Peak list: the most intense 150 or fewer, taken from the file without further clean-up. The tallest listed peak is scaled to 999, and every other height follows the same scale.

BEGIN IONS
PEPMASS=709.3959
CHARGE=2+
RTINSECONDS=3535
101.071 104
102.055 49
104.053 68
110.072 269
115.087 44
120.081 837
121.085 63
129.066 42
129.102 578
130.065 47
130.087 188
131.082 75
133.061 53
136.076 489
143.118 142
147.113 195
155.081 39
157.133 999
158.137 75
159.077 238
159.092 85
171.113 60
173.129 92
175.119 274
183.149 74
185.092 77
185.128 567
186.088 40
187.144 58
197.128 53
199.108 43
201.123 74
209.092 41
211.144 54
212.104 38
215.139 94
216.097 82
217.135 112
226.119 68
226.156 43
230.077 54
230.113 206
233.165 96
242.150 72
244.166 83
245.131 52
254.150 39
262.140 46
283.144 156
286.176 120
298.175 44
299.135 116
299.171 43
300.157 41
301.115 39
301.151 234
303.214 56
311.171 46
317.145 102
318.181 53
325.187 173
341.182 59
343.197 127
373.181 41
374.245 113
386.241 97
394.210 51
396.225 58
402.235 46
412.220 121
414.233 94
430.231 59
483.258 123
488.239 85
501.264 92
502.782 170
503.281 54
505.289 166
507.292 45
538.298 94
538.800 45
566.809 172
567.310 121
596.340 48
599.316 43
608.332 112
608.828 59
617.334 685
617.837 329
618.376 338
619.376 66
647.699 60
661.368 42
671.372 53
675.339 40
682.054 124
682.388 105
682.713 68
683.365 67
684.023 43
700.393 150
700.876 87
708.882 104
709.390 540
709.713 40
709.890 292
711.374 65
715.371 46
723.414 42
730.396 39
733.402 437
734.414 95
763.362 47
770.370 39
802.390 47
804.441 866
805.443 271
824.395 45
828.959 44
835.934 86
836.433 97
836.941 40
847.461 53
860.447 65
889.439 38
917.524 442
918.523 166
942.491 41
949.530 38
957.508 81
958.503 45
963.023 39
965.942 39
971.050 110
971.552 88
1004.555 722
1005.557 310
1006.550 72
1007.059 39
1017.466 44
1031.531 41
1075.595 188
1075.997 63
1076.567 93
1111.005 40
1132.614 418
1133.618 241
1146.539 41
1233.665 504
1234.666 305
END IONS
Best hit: AITGASLADIMAKR
ID confidence: 99%
Competing matches: none in contention
Modified residues: none
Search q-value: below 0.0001
Order not fixed by the main ion series: A1-I2
Fragment ions: 101.071: int GA-CO, 104.053: imm(M), 129.066: int GA, 131.082: int TG-CO, 157.133: a2, 158.137: a2 isotope, 159.077: int TG, 173.129: int SL-CO, 175.119: y1, 185.128: b2, 187.144: int IT-CO, 197.128: int IT-H2O, 201.123: int SL, 212.104: int TGA-H2O, 215.139: int IT, 216.097: int GAS, 217.135: int IM-CO, 230.113: int TGA, 245.131: int IM, 286.176: b3, 300.157: int LAD, 303.214: y2, 317.145: int TGAS, 325.187: b4-H2O, 343.197: b4, 374.245: y3, 386.241: a5, 394.210: y7-NH3^2+, 396.225: b5-H2O, 414.233: b5, 483.258: b6-H2O, 501.264: b6, 502.782: y9^2+, 503.281: y9^2+ isotope, 505.289: y4, 538.298: y10^2+, 538.800: y10^2+ isotope, 566.809: y11^2+, 567.310: y11^2+ isotope, 596.340: b7-H2O, 608.332: y12-H2O^2+, 617.334: y12^2+, 617.837: y12^2+ isotope, 618.376: y5, 619.376: y5 isotope, 700.393: precursor-H2O^2+, 700.876: precursor-NH3^2+, 709.390: precursor^2+, 709.890: precursor^2+ isotope, 733.402: y6, 804.441: y7, 805.443: y7 isotope, 917.524: y8, 918.523: y8 isotope, 1004.555: y9, 1005.557: y9 isotope, 1075.595: y10, 1132.614: y11, 1133.618: y11 isotope, 1233.665: y12, 1234.666: y12 isotope

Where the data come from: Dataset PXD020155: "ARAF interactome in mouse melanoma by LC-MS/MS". In terms of species, the sample is from Mus musculus. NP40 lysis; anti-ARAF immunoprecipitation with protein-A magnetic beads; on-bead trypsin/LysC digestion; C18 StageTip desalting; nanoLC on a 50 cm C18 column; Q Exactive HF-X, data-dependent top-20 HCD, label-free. Sample details: strain: NRAS-mutated mouse melanoma cells; material: cultured melanoma cells; medium: HAM F-12 with 10% fetal bovine serum; extract: anti-ARAF immunoprecipitation, on-bead tryptic digest. The digestion used trypsin. Peptides were fragmented with HCD and the spectra were recorded on Q Exactive HF-X.